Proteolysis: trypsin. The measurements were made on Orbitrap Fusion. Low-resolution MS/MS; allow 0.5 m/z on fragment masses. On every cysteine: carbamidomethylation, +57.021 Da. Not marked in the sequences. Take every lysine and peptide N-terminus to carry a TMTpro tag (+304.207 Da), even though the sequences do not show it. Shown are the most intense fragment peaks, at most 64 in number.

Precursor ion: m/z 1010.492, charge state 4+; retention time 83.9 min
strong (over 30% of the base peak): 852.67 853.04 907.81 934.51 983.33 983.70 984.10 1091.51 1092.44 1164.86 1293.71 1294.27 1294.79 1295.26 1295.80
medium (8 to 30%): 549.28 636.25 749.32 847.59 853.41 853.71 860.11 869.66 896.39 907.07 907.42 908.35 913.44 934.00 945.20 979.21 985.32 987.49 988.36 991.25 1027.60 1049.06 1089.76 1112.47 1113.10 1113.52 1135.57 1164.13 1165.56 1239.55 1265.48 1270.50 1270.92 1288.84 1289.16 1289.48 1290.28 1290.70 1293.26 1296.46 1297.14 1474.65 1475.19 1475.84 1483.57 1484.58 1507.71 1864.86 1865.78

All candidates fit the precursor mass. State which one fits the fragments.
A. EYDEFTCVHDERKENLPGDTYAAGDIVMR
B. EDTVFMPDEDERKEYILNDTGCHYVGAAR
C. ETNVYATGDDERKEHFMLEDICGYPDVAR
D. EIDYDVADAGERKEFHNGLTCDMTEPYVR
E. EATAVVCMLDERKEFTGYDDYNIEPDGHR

(B)
Counting the matched b and y ions gives 5 for A, 21 for B, 6 for C, 9 for D and 2 for E.

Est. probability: 99%
Annotation: 549.28 -> b2, 636.25 -> y6, 749.32 -> b4, 853.04 -> y19+++, 869.66 -> b16+++, 896.39 -> b5, 907.42 -> b17+++, 934.51 -> y21+++, 945.20 -> b18+++, 983.70 -> b19+++, 1027.60 -> b6, 1089.76 -> b22+++, 1091.51 -> y10, 1092.44 -> y10 M+1, 1165.56 -> b14++, 1239.55 -> b8, 1265.48 -> b27+++, 1289.16 -> b28+++, 1294.79 -> b16-H2O++, 1475.19 -> b19++, 1483.57 -> b10, 1484.58 -> b10 M+1